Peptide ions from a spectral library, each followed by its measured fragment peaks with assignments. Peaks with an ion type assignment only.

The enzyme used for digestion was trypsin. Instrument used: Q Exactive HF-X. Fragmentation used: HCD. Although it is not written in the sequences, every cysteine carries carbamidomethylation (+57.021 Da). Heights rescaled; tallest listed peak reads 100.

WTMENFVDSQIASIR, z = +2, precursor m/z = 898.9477
104.055 19 immonium M
120.083 30 immonium F
159.094 47 immonium W
175.121 72 y1
270.127 24 b2-H2O
288.138 32 b2
375.240 32 y3
401.169 24 b3-H2O
446.274 39 y4
774.454 41 y7
889.488 100 y8
988.558 65 y9
1135.628 46 y10
1249.671 52 y11
1378.708 33 y12
1509.737 24 y13
Estimated confidence: high, 99%

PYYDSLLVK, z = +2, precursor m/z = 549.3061
129.104 15 y1-H2O
130.088 14 y1-NH3
136.078 26 immonium Y
147.115 25 y1
201.126 3 int. SL
228.174 3 y2-H2O
233.132 100 a2
246.185 17 y2
261.127 31 b2
298.144 4 int. DSL-H2O
314.212 6 int. SLL
316.155 7 int. DSL
348.124 2 int. YDS-H2O
359.270 11 y3
366.134 5 int. YDS
413.283 2 int. SLLV
424.193 5 b3
429.241 9 int. DSLL
442.165 3 int. YYD
472.355 3 y4
479.219 8 int. YDSL
539.222 11 b4
559.390 14 y5
608.239 2 b5-H2O
626.255 4 b5
674.419 14 y6
711.343 4 a6
739.340 6 b6
824.430 3 a7
837.482 54 y7
852.422 3 b7
1000.548 36 y8
Estimated confidence: high, 99%

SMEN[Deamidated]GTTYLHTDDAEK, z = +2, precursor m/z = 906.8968
102.056 8 immonium E
129.104 24 y1-H2O
130.088 17 y1-NH3
147.115 44 y1
191.088 100 a2
219.083 76 b2
258.148 12 y2-H2O
261.096 8 int. ME
276.159 16 y2
347.197 35 y3
348.127 20 b3
462.226 27 y4
463.153 5 b4
577.254 15 y5
596.783 5 y10++
666.816 9 y12-H2O++
667.315 9 y12-NH3++
675.821 49 y12++
678.304 46 y6
724.329 12 y13-H2O++
733.336 51 y13++
788.852 42 y14-H2O++
797.858 36 y14++
798.359 46 y14++ M+1
815.365 75 y7
863.383 10 y15++
867.328 6 b8-H2O
897.890 29 precursor-H2O++
928.450 46 y8
1091.514 30 y9
1135.491 9 b10
1192.564 23 y10
1293.605 16 y11
1350.639 12 y12
1448.638 9 y13-NH3
1465.667 32 y13
1594.713 11 y14
1595.708 13 y14 M+1
Estimated confidence: high, 99%

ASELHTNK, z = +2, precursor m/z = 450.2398
102.057 46 immonium E
110.073 40 immonium H
129.104 100 y1-H2O
130.088 26 y1-NH3
131.084 75 a2
141.068 31 b2-H2O
147.115 48 y1
159.079 67 b2
261.160 32 y2
270.112 56 b3-H2O
288.123 26 b3
306.681 20 y5++
362.206 81 y3
371.203 13 y6++
380.198 15 int. ELH
405.716 13 y7-H2O++
414.721 88 y7++
441.232 19 precursor-H2O++
441.726 10 precursor-NH3++
467.231 11 int. SELH
481.258 39 y4-H2O
499.269 77 y4
594.344 12 y5-H2O
612.356 68 y5
723.390 17 y6-H2O
724.380 12 y6-NH3
741.401 53 y6
828.434 39 y7
Estimated confidence: high, 99%

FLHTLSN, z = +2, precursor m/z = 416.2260
110.073 29 immonium H
120.083 64 immonium F
133.063 100 y1
202.085 7 y2-H2O
203.069 27 y2-NH3
220.096 25 y2
233.168 11 a2
352.202 9 int. LHT
398.223 29 b3
439.237 7 int. HTLS
481.264 17 b4-H2O
499.273 22 b4
584.364 7 a5
594.349 11 b5-H2O
612.357 7 b5
681.381 12 b6-H2O
Estimated confidence: fairly high, 95%